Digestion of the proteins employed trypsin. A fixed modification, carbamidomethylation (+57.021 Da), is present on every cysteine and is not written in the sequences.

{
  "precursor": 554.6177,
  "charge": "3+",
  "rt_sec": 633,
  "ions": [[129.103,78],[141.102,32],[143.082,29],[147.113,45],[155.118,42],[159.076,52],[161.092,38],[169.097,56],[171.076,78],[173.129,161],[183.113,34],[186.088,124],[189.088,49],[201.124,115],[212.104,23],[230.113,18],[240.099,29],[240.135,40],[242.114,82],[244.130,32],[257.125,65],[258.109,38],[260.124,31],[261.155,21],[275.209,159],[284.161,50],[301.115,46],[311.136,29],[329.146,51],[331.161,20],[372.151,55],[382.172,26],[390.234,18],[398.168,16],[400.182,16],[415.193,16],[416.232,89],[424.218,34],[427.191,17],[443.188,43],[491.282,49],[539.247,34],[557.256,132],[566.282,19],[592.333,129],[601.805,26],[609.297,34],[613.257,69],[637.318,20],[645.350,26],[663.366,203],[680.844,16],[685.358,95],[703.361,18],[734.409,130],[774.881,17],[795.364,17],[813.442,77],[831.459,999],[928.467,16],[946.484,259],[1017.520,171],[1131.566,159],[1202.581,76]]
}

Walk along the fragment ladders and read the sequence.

The 3+ precursor ion, m/z 554.6177, has neutral mass 1660.831 Da.

The y ladder begins at 19.018 (water plus a proton) and is read from the C-terminus:
y1 147.113: +128.095 = K
y2 275.209: +128.096 = K
y3 390.234: +115.025 = D
y4 491.282: +101.048 = T
y5 592.333: +101.051 = T
y6 663.366: +71.033 = A
y7 734.409: +71.043 = A
y8 831.459: +97.050 = P
y9 946.484: +115.025 = D
y10 1017.520: +71.036 = A
y11 1131.566: +114.046 = N
Remainder from the last y ion to MH+: 530.27 = residues left unassigned

From these steps alone: {530.27}NADPAATTDKK.

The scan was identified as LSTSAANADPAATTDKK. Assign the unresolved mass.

- LSTSAA: calculated 530.270, observed 530.27
The whole peptide comes to 1660.827 Da, against 1660.831 measured.

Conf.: 99%
Explained peaks: 129.103 is y1-H2O | 141.102 is internal PA-CO | 143.082 is internal AA | 147.113 is y1 | 159.076 is internal SA | 161.092 is internal ST-CO | 169.097 is internal PA | 171.076 is internal ST-H2O | 173.129 is a2 | 183.113 is b2-H2O | 186.088 is internal AN | 189.088 is internal ST | 201.124 is b2 | 212.104 is internal SAA-H2O | 230.113 is internal SAA | 240.135 is internal PAA | 242.114 is internal TSA-H2O | 244.130 is internal DK | 257.125 is internal AAN | 260.124 is internal TSA | 275.209 is y2 | 284.161 is b3-H2O | 301.115 is internal NAD | 331.161 is internal TSAA | 372.151 is internal ANAD | 390.234 is y3 | 398.168 is internal NADP | 416.232 is y8 2+ | 491.282 is y4 | 557.256 is internal PAATTD | 566.282 is y11 2+ | 592.333 is y5 | 601.805 is y12 2+ | 637.318 is y13 2+ | 645.350 is y6-H2O | 663.366 is y6 | 680.844 is y14 2+ | 734.409 is y7 | 774.881 is y16 2+ | 813.442 is y8-H2O | 831.459 is y8 | 928.467 is y9-H2O | 946.484 is y9 | 1017.520 is y10 | 1131.566 is y11